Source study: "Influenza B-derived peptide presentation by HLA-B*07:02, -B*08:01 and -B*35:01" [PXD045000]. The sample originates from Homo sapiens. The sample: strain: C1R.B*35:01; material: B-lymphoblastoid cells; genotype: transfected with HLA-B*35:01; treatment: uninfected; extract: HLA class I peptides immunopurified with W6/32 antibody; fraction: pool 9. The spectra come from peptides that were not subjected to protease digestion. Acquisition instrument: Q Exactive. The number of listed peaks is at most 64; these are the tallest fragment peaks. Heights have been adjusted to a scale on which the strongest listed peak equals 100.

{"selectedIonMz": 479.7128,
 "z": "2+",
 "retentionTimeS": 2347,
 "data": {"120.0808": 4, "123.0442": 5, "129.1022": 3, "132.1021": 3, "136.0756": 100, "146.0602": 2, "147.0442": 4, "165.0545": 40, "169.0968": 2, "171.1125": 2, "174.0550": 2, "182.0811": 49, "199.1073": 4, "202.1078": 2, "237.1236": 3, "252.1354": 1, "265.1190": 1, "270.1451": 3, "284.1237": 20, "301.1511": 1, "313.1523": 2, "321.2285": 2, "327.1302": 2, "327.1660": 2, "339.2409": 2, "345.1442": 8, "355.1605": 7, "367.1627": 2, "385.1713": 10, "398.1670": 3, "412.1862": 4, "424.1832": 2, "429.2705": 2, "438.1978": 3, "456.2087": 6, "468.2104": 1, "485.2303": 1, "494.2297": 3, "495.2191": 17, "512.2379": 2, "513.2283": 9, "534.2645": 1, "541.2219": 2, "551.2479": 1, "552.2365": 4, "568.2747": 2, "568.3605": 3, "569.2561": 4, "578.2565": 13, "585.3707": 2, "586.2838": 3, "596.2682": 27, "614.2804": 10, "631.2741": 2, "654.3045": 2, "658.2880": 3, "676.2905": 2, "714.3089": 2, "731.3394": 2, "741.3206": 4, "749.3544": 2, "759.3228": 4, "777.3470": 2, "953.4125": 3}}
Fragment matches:
* 136.08 = immonium Y
* 169.10 = internal-PA
* 171.11 = a2
* 182.08 = y1
* 199.11 = b2
* 237.12 = internal-TY-CO
* 252.14 = b3-H2O
* 265.12 = internal-TY
* 270.15 = b3
* 284.12 = internal-PAD
* 345.14 = y2
* 355.16 = internal-PADA
* 367.16 = b4-H2O
* 385.17 = b4
* 438.20 = b5-H2O
* 456.21 = b5
* 495.22 = b6-H2O
* 513.23 = b6
* 586.28 = a7
* 596.27 = b7-H2O
* 614.28 = b7
* 759.32 = b8-H2O
* 777.35 = b8
Plausible peptides:
  TPADAGTYY: 99%
Modifications: none | Precursor mass error: +3.2 ppm | Matched intensity: 67% | Backbone bonds with an ion: 7 of 8 | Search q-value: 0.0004 | Precursor neutral mass: 957.411 Da | Stretches of unproven order: T1-P2